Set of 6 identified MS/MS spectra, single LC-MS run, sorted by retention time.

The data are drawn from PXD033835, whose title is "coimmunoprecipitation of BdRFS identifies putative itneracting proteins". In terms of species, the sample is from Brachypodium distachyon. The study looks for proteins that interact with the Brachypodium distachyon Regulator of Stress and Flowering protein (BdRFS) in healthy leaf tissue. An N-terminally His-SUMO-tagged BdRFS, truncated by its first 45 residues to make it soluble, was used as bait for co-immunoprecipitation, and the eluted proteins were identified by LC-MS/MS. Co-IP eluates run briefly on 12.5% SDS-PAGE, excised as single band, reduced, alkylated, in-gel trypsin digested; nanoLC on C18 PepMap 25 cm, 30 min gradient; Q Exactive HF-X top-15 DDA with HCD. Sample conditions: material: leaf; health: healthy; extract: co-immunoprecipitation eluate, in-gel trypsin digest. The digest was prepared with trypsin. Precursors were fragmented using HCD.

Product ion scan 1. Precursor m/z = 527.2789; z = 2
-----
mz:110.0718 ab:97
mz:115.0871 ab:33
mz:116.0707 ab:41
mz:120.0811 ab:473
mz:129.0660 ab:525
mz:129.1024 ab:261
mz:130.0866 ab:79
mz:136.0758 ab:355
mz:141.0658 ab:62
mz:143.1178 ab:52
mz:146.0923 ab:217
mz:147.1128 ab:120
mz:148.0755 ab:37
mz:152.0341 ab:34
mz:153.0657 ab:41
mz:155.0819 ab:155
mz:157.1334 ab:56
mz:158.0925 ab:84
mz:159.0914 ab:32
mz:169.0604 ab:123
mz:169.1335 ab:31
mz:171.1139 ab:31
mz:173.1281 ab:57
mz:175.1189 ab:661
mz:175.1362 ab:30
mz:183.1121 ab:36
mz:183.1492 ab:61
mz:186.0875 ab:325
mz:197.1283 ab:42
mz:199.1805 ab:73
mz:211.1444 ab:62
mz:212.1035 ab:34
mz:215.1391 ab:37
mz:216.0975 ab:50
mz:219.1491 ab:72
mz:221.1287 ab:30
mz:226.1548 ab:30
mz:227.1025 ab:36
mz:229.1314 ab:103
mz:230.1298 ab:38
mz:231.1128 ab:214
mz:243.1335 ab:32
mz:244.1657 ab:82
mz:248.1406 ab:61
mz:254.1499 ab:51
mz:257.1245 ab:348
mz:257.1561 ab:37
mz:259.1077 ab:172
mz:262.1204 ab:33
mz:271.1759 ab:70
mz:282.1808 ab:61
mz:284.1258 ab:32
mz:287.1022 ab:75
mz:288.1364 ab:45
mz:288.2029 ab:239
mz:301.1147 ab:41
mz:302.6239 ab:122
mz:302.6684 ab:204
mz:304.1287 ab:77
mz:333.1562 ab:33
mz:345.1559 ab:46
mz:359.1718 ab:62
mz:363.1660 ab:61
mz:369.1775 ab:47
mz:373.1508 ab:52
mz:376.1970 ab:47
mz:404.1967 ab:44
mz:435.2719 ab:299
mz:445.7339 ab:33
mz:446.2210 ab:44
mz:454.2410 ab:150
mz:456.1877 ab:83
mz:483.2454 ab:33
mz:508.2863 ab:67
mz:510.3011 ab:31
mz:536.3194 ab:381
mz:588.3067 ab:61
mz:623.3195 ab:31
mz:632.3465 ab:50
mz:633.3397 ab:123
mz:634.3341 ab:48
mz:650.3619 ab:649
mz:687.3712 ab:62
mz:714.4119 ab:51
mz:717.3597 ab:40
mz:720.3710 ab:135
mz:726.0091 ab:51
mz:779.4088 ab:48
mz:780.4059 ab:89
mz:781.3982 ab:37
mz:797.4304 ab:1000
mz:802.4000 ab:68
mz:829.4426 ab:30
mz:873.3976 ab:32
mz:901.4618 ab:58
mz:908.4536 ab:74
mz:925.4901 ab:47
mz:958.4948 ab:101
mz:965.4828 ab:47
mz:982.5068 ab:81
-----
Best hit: AGQFNTFIR (very high)
Backbone bonds with an ion: 8 of 8
Explained peaks: imm(F) = 120.0811; b2 = 129.0660; y1-NH3 = 158.0925; y1 = 175.1189; int. GQ = 186.0875; int. NT = 216.0975; a3 = 229.1314; b3 = 257.1245; int. FN = 262.1204; y2-NH3 = 271.1759; y2 = 288.2029; int. GQF = 333.1562; int. FNT-H2O = 345.1559; int. FNT = 363.1660; a4 = 376.1970; b4 = 404.1967; y3 = 435.2719; y7-H2O^2 = 454.2410; y8-NH3^2 = 483.2454; y4 = 536.3194; y5-H2O = 632.3465; y5-NH3 = 633.3397; y5 = 650.3619; y6-NH3 = 780.4059; y6 = 797.4304; y7 = 925.4901; y8-NH3 = 965.4828; y8 = 982.5068

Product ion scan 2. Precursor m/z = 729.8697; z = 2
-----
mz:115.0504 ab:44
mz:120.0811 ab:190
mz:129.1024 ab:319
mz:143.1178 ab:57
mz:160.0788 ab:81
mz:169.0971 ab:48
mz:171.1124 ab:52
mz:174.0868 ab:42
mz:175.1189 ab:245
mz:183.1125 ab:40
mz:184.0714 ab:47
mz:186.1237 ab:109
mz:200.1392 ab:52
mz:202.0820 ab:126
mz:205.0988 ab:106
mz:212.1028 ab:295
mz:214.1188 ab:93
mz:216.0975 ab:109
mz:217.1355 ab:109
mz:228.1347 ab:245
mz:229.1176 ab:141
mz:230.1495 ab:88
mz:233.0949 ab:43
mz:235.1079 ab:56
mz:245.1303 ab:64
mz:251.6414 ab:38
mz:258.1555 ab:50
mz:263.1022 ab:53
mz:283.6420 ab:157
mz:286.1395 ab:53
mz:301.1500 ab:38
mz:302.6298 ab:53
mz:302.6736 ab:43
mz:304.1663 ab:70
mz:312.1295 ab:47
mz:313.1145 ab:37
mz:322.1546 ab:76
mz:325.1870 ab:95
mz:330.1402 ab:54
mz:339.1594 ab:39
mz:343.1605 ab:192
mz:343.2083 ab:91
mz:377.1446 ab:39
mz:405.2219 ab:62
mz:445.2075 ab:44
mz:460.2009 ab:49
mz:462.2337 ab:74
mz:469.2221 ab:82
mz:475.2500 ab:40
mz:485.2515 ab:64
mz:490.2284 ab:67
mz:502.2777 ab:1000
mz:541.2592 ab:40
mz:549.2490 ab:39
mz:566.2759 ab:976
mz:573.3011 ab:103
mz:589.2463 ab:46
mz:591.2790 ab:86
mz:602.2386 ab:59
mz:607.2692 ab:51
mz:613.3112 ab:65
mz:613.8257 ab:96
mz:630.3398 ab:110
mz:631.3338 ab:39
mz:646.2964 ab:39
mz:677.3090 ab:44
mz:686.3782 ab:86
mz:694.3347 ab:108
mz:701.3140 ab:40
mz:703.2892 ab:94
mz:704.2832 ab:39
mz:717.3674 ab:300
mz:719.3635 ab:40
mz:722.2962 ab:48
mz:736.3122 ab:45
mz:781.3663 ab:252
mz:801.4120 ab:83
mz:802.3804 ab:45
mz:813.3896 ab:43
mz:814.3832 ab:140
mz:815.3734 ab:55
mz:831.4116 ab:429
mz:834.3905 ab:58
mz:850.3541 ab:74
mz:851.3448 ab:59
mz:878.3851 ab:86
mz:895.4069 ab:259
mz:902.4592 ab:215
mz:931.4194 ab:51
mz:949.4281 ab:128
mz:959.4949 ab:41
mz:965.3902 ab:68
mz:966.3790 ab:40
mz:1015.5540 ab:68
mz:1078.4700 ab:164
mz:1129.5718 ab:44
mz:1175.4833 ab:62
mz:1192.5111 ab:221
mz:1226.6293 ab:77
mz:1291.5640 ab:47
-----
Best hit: MTPNITDITEPAR (high)
Backbone bonds with an ion: 9 of 12
Explained peaks: y1 = 175.1189; a2 = 205.0988; b2 = 233.0949; y3 = 343.2083; y5 = 573.3011; y11^2 = 613.8257; y6 = 686.3782; y7 = 801.4120; y8 = 902.4592; y9 = 1015.5540; y10 = 1129.5718; y11 = 1226.6293

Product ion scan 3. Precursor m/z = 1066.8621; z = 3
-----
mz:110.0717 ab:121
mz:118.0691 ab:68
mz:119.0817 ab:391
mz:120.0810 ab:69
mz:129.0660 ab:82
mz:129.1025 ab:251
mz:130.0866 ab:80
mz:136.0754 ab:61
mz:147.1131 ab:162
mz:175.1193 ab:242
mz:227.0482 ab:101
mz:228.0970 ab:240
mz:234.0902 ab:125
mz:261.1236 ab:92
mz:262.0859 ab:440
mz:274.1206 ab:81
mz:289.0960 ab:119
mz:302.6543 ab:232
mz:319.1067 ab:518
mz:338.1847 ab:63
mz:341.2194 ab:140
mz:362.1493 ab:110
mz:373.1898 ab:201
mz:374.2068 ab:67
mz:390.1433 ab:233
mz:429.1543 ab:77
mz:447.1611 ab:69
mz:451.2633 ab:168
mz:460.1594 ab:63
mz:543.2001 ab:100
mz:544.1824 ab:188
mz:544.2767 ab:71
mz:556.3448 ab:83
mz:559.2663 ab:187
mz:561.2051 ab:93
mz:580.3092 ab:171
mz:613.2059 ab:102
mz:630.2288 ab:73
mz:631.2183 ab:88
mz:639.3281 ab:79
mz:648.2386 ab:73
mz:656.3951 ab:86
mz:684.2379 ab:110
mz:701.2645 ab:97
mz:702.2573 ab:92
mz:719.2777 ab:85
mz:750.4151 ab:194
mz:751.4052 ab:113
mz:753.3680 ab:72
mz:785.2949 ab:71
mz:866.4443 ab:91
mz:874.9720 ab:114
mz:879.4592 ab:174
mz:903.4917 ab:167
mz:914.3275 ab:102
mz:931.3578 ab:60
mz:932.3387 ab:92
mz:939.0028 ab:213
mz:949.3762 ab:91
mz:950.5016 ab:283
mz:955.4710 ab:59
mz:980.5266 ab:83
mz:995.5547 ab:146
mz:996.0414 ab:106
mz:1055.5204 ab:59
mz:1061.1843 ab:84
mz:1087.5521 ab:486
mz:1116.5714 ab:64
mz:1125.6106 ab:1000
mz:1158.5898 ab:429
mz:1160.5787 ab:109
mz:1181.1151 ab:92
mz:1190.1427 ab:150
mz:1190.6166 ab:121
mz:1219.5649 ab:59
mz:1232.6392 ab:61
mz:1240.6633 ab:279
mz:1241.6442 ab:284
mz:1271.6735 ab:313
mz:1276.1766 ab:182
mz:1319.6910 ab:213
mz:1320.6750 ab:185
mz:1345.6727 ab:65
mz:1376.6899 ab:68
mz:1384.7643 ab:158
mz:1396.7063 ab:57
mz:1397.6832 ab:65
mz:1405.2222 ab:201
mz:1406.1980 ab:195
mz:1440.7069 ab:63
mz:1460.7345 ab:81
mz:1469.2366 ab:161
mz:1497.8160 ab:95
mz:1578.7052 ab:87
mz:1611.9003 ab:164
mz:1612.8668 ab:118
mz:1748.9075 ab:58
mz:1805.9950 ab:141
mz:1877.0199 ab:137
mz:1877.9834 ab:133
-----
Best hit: TC[Carbamidomethyl]GAGNSATEPYIAGHNLLLAHAEAVELYR (very high)
Backbone bonds with an ion: 26 of 29
Explained peaks: imm(H) = 110.0717; int. GA = 129.0660; imm(Y) = 136.0754; y1 = 175.1193; a2 = 234.0902; int. PY = 261.1236; b2 = 262.0859; int. C[Carbamidomethyl]GA = 289.0960; b3 = 319.1067; y2 = 338.1847; int. NLL = 341.2194; a4 = 362.1493; int. PYI = 374.2068; b4 = 390.1433; b5-H2O = 429.1543; b5 = 447.1611; y3 = 451.2633; b6-H2O = 543.2001; b6-NH3 = 544.1824; y9^2 = 544.2767; b6 = 561.2051; y4 = 580.3092; b7-H2O = 630.2288; b7-NH3 = 631.2183; int. PYIAGH = 639.3281; b7 = 648.2386; b8-H2O = 701.2645; b8-NH3 = 702.2573; b8 = 719.2777; y6 = 750.4151; y15^2 = 874.9720; y7 = 879.4592; y16^2 = 903.4917; b10-H2O = 931.3578; b10-NH3 = 932.3387; y17^2 = 939.0028; b10 = 949.3762; y8 = 950.5016; y18^2 = 995.5547; parent-NH3^3 = 1061.1843; y9 = 1087.5521; y20^2 = 1125.6106; y10 = 1158.5898; b23^2 = 1160.5787; y21-H2O^2 = 1181.1151; y21^2 = 1190.1427; y22^2 = 1240.6633; y11 = 1271.6735; y23^2 = 1276.1766; y24^2 = 1319.6910; y25^2 = 1376.6899; y12 = 1384.7643; y26-NH3^2 = 1396.7063; y26^2 = 1405.2222; y27^2 = 1440.7069; y28-NH3^2 = 1460.7345; y28^2 = 1469.2366; y13 = 1497.8160; y14 = 1611.9003; y16 = 1805.9950; y17 = 1877.0199

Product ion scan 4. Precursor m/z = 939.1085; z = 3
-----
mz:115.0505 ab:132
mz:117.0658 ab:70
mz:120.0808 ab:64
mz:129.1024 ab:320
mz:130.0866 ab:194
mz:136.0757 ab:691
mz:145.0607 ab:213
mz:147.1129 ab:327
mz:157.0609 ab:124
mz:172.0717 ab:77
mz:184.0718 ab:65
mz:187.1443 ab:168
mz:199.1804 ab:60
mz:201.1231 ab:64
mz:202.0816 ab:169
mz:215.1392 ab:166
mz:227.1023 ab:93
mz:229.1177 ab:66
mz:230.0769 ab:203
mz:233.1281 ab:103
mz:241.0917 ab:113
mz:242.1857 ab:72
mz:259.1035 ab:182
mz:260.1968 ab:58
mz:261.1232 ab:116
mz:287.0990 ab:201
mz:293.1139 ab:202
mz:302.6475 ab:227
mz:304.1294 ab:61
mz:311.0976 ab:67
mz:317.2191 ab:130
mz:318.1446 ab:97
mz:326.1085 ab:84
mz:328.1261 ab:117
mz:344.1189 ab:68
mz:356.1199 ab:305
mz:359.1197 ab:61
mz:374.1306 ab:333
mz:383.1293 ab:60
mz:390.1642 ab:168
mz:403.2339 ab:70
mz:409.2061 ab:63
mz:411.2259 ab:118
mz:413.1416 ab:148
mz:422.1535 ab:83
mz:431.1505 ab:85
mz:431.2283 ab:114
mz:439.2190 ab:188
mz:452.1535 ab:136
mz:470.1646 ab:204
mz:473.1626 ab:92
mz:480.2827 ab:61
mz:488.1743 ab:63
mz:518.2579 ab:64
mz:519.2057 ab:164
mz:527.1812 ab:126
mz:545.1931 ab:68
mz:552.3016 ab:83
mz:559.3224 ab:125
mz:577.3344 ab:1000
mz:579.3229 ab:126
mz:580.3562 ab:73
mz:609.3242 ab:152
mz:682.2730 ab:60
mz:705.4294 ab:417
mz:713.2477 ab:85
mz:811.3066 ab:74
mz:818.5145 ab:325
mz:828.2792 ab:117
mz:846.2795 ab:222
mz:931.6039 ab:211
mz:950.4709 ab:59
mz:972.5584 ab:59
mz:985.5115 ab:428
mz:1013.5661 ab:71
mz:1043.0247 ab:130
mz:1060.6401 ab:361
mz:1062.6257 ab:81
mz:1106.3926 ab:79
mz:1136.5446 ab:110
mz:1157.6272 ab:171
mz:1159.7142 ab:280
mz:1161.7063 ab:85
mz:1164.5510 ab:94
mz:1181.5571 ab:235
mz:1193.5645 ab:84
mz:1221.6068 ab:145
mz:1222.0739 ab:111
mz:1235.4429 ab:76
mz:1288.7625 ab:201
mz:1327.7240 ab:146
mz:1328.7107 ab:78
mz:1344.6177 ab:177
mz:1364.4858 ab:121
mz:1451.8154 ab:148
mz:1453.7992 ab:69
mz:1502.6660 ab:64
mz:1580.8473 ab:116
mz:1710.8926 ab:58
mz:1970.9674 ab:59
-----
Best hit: SGGGDGGGGEDPYEEYEVEILKPYGIK (very high)
Backbone bonds with an ion: 23 of 26
Explained peaks: int. GG = 115.0505; a2 = 117.0658; y1-H2O = 129.1024; y1-NH3 = 130.0866; imm(Y) = 136.0757; b2 = 145.0607; y1 = 147.1129; int. GGG = 172.0717; b3-H2O = 184.0718; int. EV-CO = 201.1231; b3 = 202.0816; int. EV = 229.1177; int. GGD = 230.0769; int. PY-CO = 233.1281; b4-H2O = 241.0917; y2-H2O = 242.1857; b4 = 259.1035; y2 = 260.1968; int. PY = 261.1232; int. GGGD = 287.0990; int. YE = 293.1139; y3 = 317.2191; int. PYG = 318.1446; b5-H2O = 356.1199; int. GGED = 359.1197; b5 = 374.1306; int. PYE = 390.1642; b6-H2O = 413.1416; int. YEE = 422.1535; b6 = 431.1505; int. PYGI = 431.2283; b7-H2O = 470.1646; y4 = 480.2827; b7 = 488.1743; int. PYEE = 519.2057; b8-H2O = 527.1812; b8 = 545.1931; y5 = 577.3344; y10^2 = 580.3562; int. PYEEY = 682.2730; y6 = 705.4294; b10-H2O = 713.2477; y7 = 818.5145; b11-H2O = 828.2792; b11 = 846.2795; y8 = 931.6039; y16^2 = 985.5115; y17^2 = 1043.0247; y9 = 1060.6401; b13 = 1106.3926; y10 = 1159.7142; b14 = 1235.4429; y11 = 1288.7625; b15 = 1364.4858; y12 = 1451.8154; y13 = 1580.8473

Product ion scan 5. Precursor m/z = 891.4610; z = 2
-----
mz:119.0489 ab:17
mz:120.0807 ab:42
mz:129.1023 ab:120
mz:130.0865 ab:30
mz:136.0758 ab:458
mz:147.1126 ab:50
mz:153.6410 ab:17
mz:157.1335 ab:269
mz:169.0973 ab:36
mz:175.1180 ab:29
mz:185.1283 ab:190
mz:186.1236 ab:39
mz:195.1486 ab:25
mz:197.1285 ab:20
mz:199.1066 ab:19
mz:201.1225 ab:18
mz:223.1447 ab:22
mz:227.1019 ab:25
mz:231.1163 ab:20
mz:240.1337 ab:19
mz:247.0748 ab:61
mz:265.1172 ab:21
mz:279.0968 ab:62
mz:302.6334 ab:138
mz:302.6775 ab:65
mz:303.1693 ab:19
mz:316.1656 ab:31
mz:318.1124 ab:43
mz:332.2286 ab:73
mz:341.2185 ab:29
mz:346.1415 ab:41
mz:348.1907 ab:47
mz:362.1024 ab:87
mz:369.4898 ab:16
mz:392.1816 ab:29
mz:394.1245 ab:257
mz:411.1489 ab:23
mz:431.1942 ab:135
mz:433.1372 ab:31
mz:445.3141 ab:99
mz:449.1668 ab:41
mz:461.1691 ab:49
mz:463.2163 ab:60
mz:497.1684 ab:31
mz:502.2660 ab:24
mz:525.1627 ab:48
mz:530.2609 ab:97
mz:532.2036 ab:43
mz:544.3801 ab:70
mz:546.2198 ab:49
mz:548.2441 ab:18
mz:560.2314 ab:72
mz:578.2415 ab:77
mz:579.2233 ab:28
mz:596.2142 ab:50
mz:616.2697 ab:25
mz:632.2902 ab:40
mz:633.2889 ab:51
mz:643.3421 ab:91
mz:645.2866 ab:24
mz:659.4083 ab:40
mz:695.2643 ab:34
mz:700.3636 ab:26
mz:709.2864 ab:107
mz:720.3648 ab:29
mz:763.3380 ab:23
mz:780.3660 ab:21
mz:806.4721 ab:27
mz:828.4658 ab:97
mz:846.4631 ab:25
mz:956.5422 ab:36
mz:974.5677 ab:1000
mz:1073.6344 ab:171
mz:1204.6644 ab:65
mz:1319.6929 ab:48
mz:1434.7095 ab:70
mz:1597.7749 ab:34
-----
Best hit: ALYDDMVPAFDVLGKK (very high)
Backbone bonds with an ion: 12 of 15
Explained peaks: imm(F) = 120.0807; y1-H2O = 129.1023; y1-NH3 = 130.0865; imm(Y) = 136.0758; y1 = 147.1126; a2 = 157.1335; int. PA = 169.0973; b2 = 185.1283; int. GK = 186.1236; int. VP = 197.1285; int. MV = 231.1163; int. DM = 247.0748; int. YD = 279.0968; int. PAF = 316.1656; y3 = 332.2286; int. DMV = 346.1415; b3 = 348.1907; int. DDM = 362.1024; int. LYD = 392.1816; int. YDD = 394.1245; int. PAFD = 431.1942; y4 = 445.3141; int. DDMV = 461.1691; b4 = 463.2163; int. YDDM = 525.1627; int. PAFDV = 530.2609; y5 = 544.3801; b5-H2O = 560.2314; b5 = 578.2415; int. PAFDVL = 643.3421; y6 = 659.4083; b6 = 709.2864; y7 = 806.4721; y9-H2O = 956.5422; y9 = 974.5677; y10 = 1073.6344; y11 = 1204.6644; y12 = 1319.6929; y13 = 1434.7095; y14 = 1597.7749

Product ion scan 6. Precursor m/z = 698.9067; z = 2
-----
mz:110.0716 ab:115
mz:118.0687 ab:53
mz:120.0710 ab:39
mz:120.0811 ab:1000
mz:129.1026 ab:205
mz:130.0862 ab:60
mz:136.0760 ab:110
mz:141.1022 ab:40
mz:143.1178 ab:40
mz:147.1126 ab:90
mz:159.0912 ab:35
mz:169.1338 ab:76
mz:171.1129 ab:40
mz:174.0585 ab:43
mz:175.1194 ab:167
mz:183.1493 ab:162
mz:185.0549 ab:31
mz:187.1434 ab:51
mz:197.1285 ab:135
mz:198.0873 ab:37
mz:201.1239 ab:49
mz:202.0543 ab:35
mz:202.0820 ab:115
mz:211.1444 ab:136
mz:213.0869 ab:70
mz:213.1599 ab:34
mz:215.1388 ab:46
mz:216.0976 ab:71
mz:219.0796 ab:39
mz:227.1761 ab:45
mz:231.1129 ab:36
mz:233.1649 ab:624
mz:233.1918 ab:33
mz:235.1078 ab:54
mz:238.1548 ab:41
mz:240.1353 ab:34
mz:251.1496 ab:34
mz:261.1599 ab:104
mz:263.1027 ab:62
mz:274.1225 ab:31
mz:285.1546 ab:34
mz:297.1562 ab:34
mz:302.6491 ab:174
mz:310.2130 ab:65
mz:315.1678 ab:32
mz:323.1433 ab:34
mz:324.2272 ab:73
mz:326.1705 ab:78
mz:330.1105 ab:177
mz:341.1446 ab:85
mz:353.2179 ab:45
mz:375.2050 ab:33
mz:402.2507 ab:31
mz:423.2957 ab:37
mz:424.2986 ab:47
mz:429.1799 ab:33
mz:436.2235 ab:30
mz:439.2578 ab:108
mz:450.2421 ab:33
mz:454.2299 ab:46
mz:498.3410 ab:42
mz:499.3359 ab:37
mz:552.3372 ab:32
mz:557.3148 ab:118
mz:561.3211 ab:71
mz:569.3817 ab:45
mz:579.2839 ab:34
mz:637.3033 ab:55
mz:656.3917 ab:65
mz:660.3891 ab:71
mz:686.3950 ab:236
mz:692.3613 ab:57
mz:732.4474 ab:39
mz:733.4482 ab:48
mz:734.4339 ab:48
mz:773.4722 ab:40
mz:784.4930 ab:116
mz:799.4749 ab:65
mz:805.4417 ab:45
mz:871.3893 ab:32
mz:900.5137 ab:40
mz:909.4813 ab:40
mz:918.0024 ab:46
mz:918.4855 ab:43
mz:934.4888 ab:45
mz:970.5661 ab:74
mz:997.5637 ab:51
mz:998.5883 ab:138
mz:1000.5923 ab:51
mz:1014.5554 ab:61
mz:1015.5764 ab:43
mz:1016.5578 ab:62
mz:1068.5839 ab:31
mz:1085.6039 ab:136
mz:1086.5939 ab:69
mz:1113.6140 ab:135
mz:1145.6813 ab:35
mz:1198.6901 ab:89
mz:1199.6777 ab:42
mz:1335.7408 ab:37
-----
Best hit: LGLPDQLVATLEK (high)
Backbone bonds with an ion: 7 of 12
Explained peaks: y1-H2O = 129.1026; y1-NH3 = 130.0862; a2 = 143.1178; y1 = 147.1126; b2 = 171.1129; y10^2 = 557.3148; y5 = 561.3211; y6 = 660.3891; y7 = 773.4722; y9 = 1016.5578; y10 = 1113.6140